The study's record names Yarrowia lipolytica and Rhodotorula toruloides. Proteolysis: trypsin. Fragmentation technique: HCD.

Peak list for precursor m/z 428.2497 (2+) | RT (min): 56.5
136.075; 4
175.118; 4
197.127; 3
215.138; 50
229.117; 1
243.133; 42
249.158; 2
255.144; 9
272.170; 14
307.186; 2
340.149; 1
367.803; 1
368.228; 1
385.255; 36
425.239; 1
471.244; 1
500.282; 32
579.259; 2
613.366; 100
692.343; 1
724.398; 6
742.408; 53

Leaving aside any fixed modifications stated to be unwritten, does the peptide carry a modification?
No modifications to list.

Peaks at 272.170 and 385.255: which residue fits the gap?
The spacing of 113.085 matches leucine or isoleucine (L/I), whose residue mass is 113.084.

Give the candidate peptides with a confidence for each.
IEIDIPR, highly likely, 85% or LELDLPR, less likely, 10%
I/L variants: identical fragment masses.

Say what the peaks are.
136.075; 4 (unknown)
175.118; 4 (y1)
197.127; 3 (unknown)
215.138; 50 (a2)
229.117; 1 (int ID)
243.133; 42 (b2)
249.158; 2 (unknown)
255.144; 9 (y2-NH3)
272.170; 14 (y2)
307.186; 2 (y5 2+)
340.149; 1 (unknown)
367.803; 1 (unknown)
368.228; 1 (y3-NH3)
385.255; 36 (y3)
425.239; 1 (unknown)
471.244; 1 (b4)
500.282; 32 (y4)
579.259; 2 (unknown)
613.366; 100 (y5)
692.343; 1 (unknown)
724.398; 6 (y6-H2O)
742.408; 53 (y6)

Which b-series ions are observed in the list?
b2 and b4.

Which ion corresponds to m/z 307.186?
m/z 307.186: y5 2+, the last 5 residues (IDIPR), charge 2+.

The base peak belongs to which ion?
m/z: 613.366 | Ion: y5 | Description: the last 5 residues (IDIPR), charge 1+